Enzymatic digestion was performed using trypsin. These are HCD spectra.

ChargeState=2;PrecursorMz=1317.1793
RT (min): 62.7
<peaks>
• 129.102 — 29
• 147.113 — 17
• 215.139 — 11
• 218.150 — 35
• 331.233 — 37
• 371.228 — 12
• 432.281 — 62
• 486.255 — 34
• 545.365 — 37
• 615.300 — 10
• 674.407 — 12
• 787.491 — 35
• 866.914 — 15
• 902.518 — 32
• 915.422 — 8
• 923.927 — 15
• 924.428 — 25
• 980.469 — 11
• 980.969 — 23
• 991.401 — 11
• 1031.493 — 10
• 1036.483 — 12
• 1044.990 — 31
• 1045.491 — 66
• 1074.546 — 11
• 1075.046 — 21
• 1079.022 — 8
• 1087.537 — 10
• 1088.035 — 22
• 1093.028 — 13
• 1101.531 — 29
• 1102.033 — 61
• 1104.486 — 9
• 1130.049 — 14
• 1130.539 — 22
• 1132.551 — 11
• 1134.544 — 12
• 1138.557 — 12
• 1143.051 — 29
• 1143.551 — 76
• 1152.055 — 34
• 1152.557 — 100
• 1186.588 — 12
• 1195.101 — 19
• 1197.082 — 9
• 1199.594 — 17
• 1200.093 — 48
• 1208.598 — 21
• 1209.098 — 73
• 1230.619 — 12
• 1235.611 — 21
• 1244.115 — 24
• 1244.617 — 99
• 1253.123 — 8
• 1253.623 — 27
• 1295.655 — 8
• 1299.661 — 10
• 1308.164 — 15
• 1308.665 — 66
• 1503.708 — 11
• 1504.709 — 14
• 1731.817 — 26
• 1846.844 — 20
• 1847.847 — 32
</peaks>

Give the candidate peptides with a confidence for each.
KLEDEC[Carbamidomethyl]SELKRDIDDLELTLAK
Estimated confidence: 0.99

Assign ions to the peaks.
129.102  y1-H2O
147.113  y1
215.139  int(LT)
218.150  y2
331.233  y3
371.228  b3
432.281  y4
486.255  b4
545.365  y5
615.300  b5
674.407  y6
787.491  y7
902.518  y8
915.422  b15-NH3++
923.927  b15++
924.428  b15++ 13C
980.469  b16++
980.969  b16++ 13C
991.401  b8
1036.483  b17-NH3++
1044.990  b17++
1045.491  b17++ 13C
1074.546  y18++
1075.046  y18++ 13C
1093.028  b18-NH3++
1101.531  b18++
1102.033  b18++ 13C
1104.486  b9
1143.051  b19-H2O++
1143.551  b19-NH3++
1152.055  b19++
1199.594  b20-H2O++
1200.093  b20-NH3++
1208.598  b20++
1235.611  b21-NH3++
1244.115  b21++
1244.617  y21-NH3++
1253.123  y21++
1308.164  p-H2O++
1308.665  p-NH3++
1503.708  b12
1504.709  b12 13C
1731.817  b14
1846.844  b15
1847.847  b15 13C

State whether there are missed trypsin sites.
3 altogether: after K1, K10 and R11.

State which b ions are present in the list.
b3, b4, b5, b8, b9, b12, b14, b15, b16, b17, b18, b19, b20 and b21.